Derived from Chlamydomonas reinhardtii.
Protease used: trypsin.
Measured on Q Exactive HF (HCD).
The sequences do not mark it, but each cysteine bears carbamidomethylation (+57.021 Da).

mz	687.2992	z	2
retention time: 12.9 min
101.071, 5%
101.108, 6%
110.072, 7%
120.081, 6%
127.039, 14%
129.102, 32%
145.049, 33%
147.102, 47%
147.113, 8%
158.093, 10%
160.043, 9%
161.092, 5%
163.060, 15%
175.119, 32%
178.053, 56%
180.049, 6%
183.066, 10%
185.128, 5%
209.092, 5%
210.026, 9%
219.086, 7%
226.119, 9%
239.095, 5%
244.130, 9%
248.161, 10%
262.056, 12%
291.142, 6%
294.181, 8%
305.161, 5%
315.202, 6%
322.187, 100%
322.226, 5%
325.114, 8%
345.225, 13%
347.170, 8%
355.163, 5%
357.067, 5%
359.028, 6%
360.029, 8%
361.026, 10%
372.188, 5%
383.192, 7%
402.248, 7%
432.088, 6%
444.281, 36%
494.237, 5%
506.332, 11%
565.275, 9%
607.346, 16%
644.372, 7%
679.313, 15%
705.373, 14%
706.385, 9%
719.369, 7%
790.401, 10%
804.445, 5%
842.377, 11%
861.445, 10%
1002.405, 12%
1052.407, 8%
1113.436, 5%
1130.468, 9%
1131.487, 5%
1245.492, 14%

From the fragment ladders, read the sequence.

Neutral mass 1372.584 Da (precursor m/z 687.2992, 2+).

y-ion ladder, read starting at the C-terminus, from H2O plus a proton (19.018):
y1 175.119: +156.101 = R
y2 322.187: +147.068 = F
y4 494.237: +172.050 = possibly D + G (order not shown)
y5 565.275: +71.038 = A
y6 679.313: +114.038 = N
y7 842.377: +163.064 = Y
y8 1002.405: +160.028 = C(+57.02)
y9 1130.468: +128.063 = Q
y10 1245.492: +115.024 = D
From the end of the y ladder to the whole peptide (MH+): 128.10 = K

The b ions, taken from the N-terminus, build up from a proton (1.007):
b2 244.130: +243.123 = possibly D + K, or R + S (order not shown)
b3 372.188: +128.058 = Q
b? 1052.407: +680.219 = residues not identified by this step
Last b ion to MH+ minus water: 303.17 = possibly F + R (order not shown)

Putting the steps together: KDQCYNA<172.050>FR. This is not a full sequence.

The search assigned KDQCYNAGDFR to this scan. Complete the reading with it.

GD weighs 172.048, for the gap of 172.050.
Whole peptide: calculated 1372.583 Da, measured 1372.584.

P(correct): 99%
Assignments:
Imm-Q: 101.07
a1: 101.11
Imm-F: 120.08
y1-NH3: 158.09
y1: 175.12
b2-H2O: 226.12
b2: 244.13
y2-NH3: 305.16
y2: 322.19
b3-NH3: 355.16
b3: 372.19
y4: 494.24
y5: 565.28
y6: 679.31
y7: 842.38
y8: 1002.41
b9: 1052.41
y9-NH3: 1113.44
y9: 1130.47
y10: 1245.49